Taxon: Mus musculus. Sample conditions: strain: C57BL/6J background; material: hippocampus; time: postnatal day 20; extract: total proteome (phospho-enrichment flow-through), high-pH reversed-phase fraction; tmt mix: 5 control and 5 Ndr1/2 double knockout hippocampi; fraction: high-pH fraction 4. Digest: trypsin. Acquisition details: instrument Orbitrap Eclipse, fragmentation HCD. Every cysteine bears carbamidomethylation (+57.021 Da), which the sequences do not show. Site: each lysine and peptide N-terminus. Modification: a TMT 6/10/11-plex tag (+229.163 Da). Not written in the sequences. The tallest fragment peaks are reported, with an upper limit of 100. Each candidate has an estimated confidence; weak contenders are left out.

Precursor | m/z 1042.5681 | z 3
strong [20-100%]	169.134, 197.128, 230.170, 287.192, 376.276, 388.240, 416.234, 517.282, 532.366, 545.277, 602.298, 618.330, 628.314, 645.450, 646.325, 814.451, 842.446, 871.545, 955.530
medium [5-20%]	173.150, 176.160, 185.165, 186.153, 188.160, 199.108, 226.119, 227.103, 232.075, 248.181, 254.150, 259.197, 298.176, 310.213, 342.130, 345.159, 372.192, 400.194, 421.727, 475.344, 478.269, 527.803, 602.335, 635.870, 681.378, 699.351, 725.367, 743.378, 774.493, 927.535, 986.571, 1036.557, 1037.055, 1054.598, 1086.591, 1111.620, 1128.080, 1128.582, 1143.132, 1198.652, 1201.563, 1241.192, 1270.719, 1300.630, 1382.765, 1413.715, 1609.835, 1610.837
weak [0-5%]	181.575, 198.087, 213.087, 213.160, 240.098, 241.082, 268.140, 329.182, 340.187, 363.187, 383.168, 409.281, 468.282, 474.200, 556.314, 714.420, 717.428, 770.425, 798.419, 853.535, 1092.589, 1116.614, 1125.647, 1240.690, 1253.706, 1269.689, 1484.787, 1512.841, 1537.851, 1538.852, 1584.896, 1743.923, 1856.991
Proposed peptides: {"GEETPVIVGSALCALEQRDPELGVK": "99%"}
Modifications: only the fixed ones; Molecular formula: C130[13C]8H231N33[15N]2O44S; Monoisotopic mass: 3124.6844 Da; Matched intensity: 81%; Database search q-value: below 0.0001; Source protein: Elongation factor Tu, mitochondrial (Tufm, Q8BFR5); Organism: Mus musculus; Neutral mass: 3124.682 Da
Assignments: 545.28 b3, 230.17 cleaved tag, 871.55 y6, 646.33 b4, 842.45 b6, 376.28 y1, 416.23 b2, 955.53 b7, 517.28 a3, 618.33 a4, 388.24 a2, 532.37 y3, 197.13 int. PV, 814.45 a6, 645.45 y4, 169.13 int. PV-CO, 287.19 b1, 628.31 b4-H2O, 1054.60 b8, 310.21 int. PVI, 475.34 y2, 345.16 int. ALC, 927.54 a7, 1241.19 y21^2 iso1, 635.87 y9^2, 298.18 int. TPV, 259.20 a1, 1037.06 y17^2 iso1, 400.19 int. QRD, 227.10 int. PE, 743.38 b5, 725.37 b5-H2O, 986.57 y7, 199.11 int. TP, 1128.08 b19^2, 1111.62 b9, 1382.77 b12, 232.08 int. CA, 185.17 int. VI-CO, 1198.65 b10, 1036.56 y17^2, 342.13 int. DPE, 774.49 y5, 1269.69 b11, 1743.92 y13, 1125.65 y8-NH3, 1253.71 y9-NH3, 329.18 int. GSAL, 213.09 int. DP, 1240.69 y21^2, 213.16 int. VI, 409.28 int. PVIV, 474.20 int. CALE, 340.19 int. PEL, 853.54 y6-H2O